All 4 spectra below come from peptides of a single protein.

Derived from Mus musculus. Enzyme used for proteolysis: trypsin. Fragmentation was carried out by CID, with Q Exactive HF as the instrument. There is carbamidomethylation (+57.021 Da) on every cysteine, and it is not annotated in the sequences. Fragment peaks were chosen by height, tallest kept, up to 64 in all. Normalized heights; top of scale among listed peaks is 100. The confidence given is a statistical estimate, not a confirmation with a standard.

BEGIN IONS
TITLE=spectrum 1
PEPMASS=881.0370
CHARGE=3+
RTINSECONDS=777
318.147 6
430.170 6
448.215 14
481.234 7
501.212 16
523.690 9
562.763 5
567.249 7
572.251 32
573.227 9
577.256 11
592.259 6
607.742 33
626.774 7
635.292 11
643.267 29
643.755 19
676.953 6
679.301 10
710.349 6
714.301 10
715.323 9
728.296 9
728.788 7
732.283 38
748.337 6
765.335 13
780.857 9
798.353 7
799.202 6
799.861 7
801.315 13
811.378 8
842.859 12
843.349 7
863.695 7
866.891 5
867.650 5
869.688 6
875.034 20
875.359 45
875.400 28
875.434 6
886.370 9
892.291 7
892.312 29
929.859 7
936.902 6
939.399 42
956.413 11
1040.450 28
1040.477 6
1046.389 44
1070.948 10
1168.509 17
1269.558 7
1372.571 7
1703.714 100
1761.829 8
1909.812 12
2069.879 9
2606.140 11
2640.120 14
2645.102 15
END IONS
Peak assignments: 448.215 = y4; 577.256 = y5 +E; 765.335 = y7 +ST; 939.399 = y9 +SS; 1040.450 = y10 +T; 1168.509 = y11 +Q; 1269.558 = y12 +T; 635.292 = y12++; 798.353 = y16++; 875.400 = y18++ +PG; 1909.812 = y19 +C; 2069.879 = y20 +C; 1070.948 = y21++ +A; 430.170 = b4; 501.212 = b5 +A; 572.251 = b6 +A; 732.283 = b7 +C; 892.312 = b8 +C; 1046.389 = b10 +PG; 626.774 = y12-NH3++; 866.891 = y18-NH3++; 875.034 = precursor-H2O+++; 875.359 = precursor-NH3+++
Suggested sequence: APCTAACCPGPAASTQTSSSTEGESR
Est. probability: 0.98
Close rivals: none found

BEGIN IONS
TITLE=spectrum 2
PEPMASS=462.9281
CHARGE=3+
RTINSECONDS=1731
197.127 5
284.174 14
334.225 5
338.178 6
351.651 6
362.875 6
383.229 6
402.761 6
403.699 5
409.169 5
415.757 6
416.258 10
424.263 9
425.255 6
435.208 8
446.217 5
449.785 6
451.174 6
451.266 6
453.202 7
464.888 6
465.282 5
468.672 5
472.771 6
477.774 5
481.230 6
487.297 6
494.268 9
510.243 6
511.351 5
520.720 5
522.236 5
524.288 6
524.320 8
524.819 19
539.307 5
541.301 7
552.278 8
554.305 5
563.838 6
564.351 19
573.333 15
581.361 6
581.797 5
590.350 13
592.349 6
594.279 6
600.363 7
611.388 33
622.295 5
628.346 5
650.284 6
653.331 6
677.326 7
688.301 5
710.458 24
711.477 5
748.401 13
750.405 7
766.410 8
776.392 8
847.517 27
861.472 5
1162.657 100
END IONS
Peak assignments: 284.174 = y2 +HK; 611.388 = y5 +TIL; 710.458 = y6 +V; 847.517 = y7 +H; 424.263 = y7++; 524.320 = y9++ +SI; 1162.657 = y10 +D; 677.326 = b6; 776.392 = b7 +V; 409.169 = b4-H2O; 197.127 = a2; 748.401 = a7; 451.266 = internal-IHVT; 465.282 = internal-TILH
Suggested sequence: [Gln->pyro-Glu]-QLDSIHVTILHK
Est. probability: 0.99
Close rivals: none found

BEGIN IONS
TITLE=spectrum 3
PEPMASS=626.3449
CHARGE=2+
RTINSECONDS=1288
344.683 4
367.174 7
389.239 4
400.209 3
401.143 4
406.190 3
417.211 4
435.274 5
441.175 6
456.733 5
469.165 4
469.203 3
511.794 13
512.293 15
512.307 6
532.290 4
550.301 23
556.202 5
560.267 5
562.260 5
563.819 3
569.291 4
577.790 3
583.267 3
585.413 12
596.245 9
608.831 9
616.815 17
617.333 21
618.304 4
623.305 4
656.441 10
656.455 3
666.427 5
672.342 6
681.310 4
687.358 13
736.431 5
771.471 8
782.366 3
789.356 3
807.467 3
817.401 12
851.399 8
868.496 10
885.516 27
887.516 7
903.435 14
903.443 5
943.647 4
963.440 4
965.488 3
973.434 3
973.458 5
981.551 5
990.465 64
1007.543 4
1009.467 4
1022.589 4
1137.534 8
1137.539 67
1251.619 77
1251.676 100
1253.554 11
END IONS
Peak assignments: 585.413 = y5; 656.441 = y6 +A; 771.471 = y7 +D; 885.516 = y8 +N; 1022.589 = y9 +H; 511.794 = y9++; 367.174 = b4; 596.245 = b6 +ND; 851.399 = b9 +ALA; 868.496 = y8-NH3; 617.333 = precursor-H2O++; 512.293 = y9++ iso1
Suggested sequence: GATHNDALAILR
Est. probability: 0.99
Close rivals: none found

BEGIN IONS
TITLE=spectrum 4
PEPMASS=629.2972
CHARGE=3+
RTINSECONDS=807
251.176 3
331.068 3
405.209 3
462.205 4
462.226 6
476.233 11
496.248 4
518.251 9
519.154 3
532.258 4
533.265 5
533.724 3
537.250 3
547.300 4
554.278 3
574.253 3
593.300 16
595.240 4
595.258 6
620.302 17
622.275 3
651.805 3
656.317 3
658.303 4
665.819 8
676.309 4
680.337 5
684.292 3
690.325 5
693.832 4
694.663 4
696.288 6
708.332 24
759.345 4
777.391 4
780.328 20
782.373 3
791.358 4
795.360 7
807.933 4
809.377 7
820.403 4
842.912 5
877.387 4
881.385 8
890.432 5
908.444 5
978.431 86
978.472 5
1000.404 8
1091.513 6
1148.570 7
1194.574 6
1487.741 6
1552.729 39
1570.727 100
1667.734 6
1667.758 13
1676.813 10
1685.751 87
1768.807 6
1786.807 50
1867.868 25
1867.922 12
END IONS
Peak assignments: 405.209 = y3 +ETR; 533.265 = y4 +Q; 620.302 = y5 +S; 780.328 = y6 +C; 881.385 = y7 +T; 978.431 = y8 +P; 1091.513 = y9 +L; 693.832 = y12++ +GHT; 1570.727 = y14 +PS; 1685.751 = y15 +D; 1786.807 = y16 +T; 795.360 = b8; 908.444 = b9 +L; 537.250 = y9-H2O++; 656.317 = y11-H2O++; 1552.729 = y14-H2O; 1667.734 = y15-H2O; 1768.807 = y16-H2O; 676.309 = b7-H2O; 890.432 = b9-H2O; 593.300 = internal-PSGHTL
Suggested sequence: VTDPSGHTLPTCSQETR
Est. probability: 0.99
Close rivals: none found

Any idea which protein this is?
Pro-interleukin-16 (Il16, O54824).

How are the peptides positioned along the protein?
VTDPSGHTLPTCSQETR (620-636), APCTAACCPGPAASTQTSSSTEGESR (651-676), QLDSIHVTILHK (1100-1111), GATHNDALAILR (1165-1176).

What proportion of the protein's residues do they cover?
The peptides cover 67 of the 1322 residues, i.e. 5%.